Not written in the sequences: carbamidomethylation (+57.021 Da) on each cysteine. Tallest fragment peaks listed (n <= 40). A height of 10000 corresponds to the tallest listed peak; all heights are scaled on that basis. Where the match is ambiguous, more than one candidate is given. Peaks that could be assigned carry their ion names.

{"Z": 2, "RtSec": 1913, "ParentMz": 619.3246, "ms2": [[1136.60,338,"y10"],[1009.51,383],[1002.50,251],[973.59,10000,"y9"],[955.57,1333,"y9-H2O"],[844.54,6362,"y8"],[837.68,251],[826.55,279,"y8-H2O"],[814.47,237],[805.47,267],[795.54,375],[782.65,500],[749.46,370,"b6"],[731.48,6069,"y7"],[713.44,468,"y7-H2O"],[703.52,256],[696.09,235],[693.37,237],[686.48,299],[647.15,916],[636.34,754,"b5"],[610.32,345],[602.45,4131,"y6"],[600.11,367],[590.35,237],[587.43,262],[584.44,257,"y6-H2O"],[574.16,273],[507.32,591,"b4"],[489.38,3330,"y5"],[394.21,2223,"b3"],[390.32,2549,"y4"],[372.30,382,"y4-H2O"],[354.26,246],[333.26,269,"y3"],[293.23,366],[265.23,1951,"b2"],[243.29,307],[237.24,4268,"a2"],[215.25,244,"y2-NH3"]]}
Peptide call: TYELEIVGTGR
Confidence: secure, 99%
Modified residues: none; Calculated mass: 1236.6350 Da; Precursor mass error: -0.3 ppm; Share of listed intensity explained: 87%; Cleavages seen: 8 of 10; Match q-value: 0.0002

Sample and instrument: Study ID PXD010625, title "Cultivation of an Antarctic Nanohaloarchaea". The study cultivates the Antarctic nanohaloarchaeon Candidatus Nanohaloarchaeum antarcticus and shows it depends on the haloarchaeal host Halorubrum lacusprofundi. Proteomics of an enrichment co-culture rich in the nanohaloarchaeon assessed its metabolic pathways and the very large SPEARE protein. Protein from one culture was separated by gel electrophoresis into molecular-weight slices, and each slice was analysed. Sample details: run type: fraction series; organism: Candidatus Nanohaloarchaeum antarcticus with Halorubrum lacusprofundi (enrichment co-culture); material: cells (whole cell protein extract); extract: SDS-PAGE gel slice, in-gel trypsin digest; fraction: gel slice below 52 kDa. For digestion, trypsin was used. Measured on Orbitrap Fusion Lumos. Low-resolution MS/MS; allow 0.5 m/z on fragment masses.